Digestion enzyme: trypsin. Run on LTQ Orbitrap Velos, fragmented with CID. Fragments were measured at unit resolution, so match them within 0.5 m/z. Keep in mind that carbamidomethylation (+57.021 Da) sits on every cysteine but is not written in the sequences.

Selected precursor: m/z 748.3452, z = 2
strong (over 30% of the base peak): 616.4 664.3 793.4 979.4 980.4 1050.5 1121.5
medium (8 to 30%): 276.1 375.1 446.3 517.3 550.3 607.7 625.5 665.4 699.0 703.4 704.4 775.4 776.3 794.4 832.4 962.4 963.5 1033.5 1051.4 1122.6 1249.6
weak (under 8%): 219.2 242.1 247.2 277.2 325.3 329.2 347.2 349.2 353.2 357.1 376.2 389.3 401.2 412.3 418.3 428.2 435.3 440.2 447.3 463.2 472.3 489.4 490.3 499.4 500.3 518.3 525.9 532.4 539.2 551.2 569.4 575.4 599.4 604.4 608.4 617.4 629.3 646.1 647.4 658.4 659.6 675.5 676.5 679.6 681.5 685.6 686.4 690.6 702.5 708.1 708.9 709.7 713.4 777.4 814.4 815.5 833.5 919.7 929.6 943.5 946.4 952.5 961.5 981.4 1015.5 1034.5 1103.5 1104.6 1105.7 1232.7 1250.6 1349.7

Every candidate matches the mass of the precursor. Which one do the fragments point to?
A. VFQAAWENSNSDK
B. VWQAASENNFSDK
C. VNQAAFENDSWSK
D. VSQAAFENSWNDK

Option A. Series b and y, matched ions: 22 for A, 3 for B, 2 for C and 5 for D.

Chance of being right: 0.99
Fragment matches: y8 979.4, y7 793.4, y11-H2O++ 616.4, y9 1050.5, y6 664.3, y10 1121.5, y8 M+1 980.4, y11++ 625.5, b5 517.3, b6 703.4, y9 M+1 1051.4, y7 M+1 794.4, b3 375.1, b4 446.3, y10 M+1 1122.6, y12++ 699.0, y5 550.3, b7 832.4, y6 M+1 665.4, y8-NH3 962.4, y7-H2O 775.4, y11 1249.6, b6 M+1 704.4, b9 1033.5, a5 489.4, y10-NH3 1104.6, a4 418.3, y6-NH3 647.4, y11 M+1 1250.6, y4 463.2, b5-NH3 500.3, b8 946.4, b4-H2O 428.2, y3 349.2, y10-H2O 1103.5, b6-NH3 686.4, b2 247.2, b4 M+1 447.3, b3 M+1 376.2, b7 M+1 833.5, y5 M+1 551.2, y8-H2O 961.5, y10-NH3 M+1 1105.7, b12 1349.7, b7-NH3 815.5, b5 M+1 518.3, b9-H2O 1015.5, a2 219.2, a3 347.2, b9 M+1 1034.5, b7-H2O 814.4